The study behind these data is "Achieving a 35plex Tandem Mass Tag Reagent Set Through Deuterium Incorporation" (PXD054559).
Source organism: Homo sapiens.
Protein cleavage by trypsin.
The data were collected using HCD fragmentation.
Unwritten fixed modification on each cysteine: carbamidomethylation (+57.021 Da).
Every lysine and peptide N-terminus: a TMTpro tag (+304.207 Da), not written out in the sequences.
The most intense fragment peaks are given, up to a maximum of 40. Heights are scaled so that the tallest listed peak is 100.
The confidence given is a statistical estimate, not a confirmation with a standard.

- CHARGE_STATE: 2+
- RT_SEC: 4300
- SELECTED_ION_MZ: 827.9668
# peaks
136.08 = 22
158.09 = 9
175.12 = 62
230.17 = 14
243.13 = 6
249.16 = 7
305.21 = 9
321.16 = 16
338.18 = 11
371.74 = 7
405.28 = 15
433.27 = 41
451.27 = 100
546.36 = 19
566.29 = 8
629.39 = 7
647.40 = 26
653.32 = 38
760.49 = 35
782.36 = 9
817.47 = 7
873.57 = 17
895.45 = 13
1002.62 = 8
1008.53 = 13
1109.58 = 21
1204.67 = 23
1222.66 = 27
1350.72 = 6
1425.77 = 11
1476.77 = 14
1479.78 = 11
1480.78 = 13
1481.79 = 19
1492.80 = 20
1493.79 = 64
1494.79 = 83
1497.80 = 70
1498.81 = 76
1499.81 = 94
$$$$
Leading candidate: QLTLLESDLYR (0.99)
Modifications: only the fixed ones; Monoisotopic mass: 1653.9262 Da; Bond coverage: 10 of 10; Neutral mass: 1653.919 Da
Marked peaks:
| m/z | ion |
|---|---|
| 136.08 | imm Y |
| 158.09 | y1-NH3 |
| 175.12 | y1 |
| 243.13 | internal-LE |
| 305.21 | whole tag |
| 321.16 | y2-NH3 |
| 338.18 | y2 |
| 405.28 | a1 |
| 433.27 | b1 |
| 451.27 | y3 |
| 546.36 | b2 |
| 566.29 | y4 |
| 629.39 | b3-H2O |
| 647.40 | b3 |
| 653.32 | y5 |
| 760.49 | b4 |
| 782.36 | y6 |
| 873.57 | b5 |
| 895.45 | y7 |
| 1002.62 | b6 |
| 1008.53 | y8 |
| 1109.58 | y9 |
| 1204.67 | b8 |
| 1222.66 | y10 |